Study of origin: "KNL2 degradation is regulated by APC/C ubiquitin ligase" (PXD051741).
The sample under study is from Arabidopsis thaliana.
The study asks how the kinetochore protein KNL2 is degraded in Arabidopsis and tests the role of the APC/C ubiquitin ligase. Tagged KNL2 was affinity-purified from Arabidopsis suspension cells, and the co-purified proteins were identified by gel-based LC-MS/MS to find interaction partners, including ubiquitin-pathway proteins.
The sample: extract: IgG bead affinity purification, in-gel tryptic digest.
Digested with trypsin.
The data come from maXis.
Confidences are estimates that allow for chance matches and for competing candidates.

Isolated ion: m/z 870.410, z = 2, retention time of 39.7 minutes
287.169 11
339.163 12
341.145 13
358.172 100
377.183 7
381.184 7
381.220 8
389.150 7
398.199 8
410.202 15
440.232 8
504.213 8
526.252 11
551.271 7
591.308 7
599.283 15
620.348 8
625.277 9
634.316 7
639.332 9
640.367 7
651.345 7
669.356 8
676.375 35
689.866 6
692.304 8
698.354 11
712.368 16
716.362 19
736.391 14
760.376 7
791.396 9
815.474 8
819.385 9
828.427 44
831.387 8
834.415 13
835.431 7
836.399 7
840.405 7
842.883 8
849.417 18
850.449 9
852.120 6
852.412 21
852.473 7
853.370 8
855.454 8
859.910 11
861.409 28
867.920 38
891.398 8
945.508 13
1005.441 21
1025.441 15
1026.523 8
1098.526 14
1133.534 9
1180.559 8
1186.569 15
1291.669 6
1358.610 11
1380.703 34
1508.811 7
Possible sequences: unassigned
Observed mass: 1738.805 Da